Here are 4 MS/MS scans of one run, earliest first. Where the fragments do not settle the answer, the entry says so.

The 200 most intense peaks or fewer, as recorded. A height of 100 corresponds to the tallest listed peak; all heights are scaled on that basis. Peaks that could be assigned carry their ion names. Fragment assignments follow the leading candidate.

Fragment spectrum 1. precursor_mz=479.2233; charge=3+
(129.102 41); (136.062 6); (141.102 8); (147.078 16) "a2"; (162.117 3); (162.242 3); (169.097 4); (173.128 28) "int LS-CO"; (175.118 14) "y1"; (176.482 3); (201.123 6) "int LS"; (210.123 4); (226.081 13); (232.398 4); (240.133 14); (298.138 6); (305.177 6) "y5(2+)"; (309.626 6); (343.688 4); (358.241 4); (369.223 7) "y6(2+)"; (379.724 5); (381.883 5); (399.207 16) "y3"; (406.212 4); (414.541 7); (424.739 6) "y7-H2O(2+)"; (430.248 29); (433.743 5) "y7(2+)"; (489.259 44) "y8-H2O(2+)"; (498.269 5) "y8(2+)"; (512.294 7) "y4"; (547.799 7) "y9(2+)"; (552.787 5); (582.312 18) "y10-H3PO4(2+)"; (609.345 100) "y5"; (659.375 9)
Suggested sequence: SSS(+79.97)VEEKPLSHR
Match probability: 0.90
Other candidates: S(+79.97)SSVEEKPLSHR (prob. 0.05)
The fragments leave the site open.
Source protein: Serine/threonine-protein phosphatase 2A regulatory subunit B'' subunit alpha (PPP2R3A, Q06190)
Protein positions: 179-190
Protein's organism: Homo sapiens

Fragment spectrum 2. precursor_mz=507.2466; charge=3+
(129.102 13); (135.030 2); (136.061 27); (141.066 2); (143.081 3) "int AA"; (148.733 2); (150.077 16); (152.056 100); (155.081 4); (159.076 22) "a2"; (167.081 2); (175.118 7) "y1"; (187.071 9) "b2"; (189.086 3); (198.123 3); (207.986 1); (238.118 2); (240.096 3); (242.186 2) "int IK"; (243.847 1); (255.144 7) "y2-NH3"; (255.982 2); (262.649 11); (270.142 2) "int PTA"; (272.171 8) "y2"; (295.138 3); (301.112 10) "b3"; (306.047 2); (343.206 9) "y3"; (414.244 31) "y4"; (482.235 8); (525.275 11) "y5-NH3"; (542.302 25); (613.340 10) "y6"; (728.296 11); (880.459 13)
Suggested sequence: DANIKS(+79.97)PTAQAAPR
Match probability: 0.95

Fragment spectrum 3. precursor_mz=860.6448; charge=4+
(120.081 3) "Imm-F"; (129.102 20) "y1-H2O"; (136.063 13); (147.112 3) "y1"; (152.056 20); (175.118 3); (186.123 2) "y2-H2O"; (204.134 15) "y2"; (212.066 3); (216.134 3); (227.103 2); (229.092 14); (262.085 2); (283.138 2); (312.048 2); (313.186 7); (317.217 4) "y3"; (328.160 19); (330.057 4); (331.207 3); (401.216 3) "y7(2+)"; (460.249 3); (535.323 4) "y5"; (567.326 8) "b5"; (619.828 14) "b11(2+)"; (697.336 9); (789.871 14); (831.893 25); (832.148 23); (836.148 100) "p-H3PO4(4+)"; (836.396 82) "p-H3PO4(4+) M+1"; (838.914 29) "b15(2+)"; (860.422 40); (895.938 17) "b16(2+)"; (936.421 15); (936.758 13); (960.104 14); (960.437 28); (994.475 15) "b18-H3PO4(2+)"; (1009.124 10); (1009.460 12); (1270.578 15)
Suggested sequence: VVRPDSELGERPPEDNQS(+79.97)FQYDHEAFLGK
Match probability: 0.80
Other candidates: VVRPDSELGERPPEDNQSFQY(+79.97)DHEAFLGK (prob. 0.05)
The fragments leave the site open.
Source protein: Reticulocalbin-1 (RCN1, Q15293)
Protein positions: 38-66
Protein's organism: Homo sapiens

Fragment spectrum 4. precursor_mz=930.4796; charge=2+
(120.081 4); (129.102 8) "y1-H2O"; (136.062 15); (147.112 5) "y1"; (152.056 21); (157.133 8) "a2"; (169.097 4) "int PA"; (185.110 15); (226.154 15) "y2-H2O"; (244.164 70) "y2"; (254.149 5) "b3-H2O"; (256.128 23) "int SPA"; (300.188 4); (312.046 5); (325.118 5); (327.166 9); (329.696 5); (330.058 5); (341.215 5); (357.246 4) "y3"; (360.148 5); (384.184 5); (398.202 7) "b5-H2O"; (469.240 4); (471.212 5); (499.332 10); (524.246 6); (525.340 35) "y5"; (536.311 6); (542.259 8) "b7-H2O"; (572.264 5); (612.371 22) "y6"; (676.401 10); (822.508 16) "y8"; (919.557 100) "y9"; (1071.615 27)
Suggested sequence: ALSSGGSITS(+79.97)PPLSPALPK
Match probability: 0.50
Other candidates: ALSSGGS(+79.97)ITSPPLSPALPK (prob. 0.15); ALSSGGSIT(+79.97)SPPLSPALPK (prob. 0.10); ALS(+79.97)SGGSITSPPLSPALPK (prob. 0.05)
The fragments leave the site open.
Source protein: GRB10-interacting GYF protein 2 (GIGYF2, Q6Y7W6)
Protein positions: 17-35
Protein's organism: Homo sapiens

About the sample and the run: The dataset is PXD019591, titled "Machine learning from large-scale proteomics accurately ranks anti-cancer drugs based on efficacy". The biological source of the sample is Homo sapiens. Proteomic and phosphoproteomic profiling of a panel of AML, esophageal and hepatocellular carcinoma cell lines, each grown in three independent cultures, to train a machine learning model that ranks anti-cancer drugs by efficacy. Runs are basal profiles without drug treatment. Recorded for this sample: material: cancer cell line. Digested with trypsin. Acquisition was done on Q Exactive Plus.